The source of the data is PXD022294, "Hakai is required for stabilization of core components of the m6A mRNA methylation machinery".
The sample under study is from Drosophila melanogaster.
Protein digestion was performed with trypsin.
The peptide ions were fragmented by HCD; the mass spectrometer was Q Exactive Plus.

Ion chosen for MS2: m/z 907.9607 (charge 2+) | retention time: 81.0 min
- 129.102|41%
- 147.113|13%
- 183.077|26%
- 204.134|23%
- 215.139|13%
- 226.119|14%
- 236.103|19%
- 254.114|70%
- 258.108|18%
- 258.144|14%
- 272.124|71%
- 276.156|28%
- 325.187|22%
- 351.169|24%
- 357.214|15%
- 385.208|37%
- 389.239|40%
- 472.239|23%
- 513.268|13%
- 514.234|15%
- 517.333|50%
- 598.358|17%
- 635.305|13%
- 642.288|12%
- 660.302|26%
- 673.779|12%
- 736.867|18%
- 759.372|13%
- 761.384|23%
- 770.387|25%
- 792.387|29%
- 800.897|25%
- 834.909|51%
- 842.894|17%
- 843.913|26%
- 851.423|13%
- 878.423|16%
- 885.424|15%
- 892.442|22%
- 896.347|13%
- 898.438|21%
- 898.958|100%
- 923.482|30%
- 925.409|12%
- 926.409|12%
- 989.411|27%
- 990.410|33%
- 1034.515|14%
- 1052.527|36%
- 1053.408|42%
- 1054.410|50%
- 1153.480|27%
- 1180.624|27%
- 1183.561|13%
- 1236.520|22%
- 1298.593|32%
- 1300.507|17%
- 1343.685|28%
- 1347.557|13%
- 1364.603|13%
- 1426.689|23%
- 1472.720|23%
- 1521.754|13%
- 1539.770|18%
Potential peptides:
  LTQEYKEYQDKLEK [near certain]
Modifications: none; Chemical formula: C81H127N19O28; Explained intensity: 53%; Cleavages seen: 12 of 13; From protein: Ergic53, isoform A (ergic53, Q9V3A8); Protein's organism: Drosophila melanogaster
Annotated peaks: {"129.10": "y1-18", "147.11": "y1", "215.14": "b2", "258.11": "internal QE", "258.14": "y2-18", "276.16": "y2", "325.19": "b3-18", "357.21": "internal DKL", "389.24": "y3", "472.24": "b4", "517.33": "y4", "635.31": "b5", "736.87": "y11^2", "761.38": "b12-18^2", "770.39": "b12^2", "792.39": "y12-17^2", "800.90": "y12^2", "834.91": "b13^2", "851.42": "y13^2", "892.44": "b7", "898.96": "prec-18^2", "923.48": "y7", "1034.52": "y8-18", "1052.53": "y8", "1180.62": "y9", "1183.56": "b9", "1298.59": "b10", "1343.69": "y10", "1426.69": "b11", "1472.72": "y11", "1521.75": "b12-18", "1539.77": "b12"}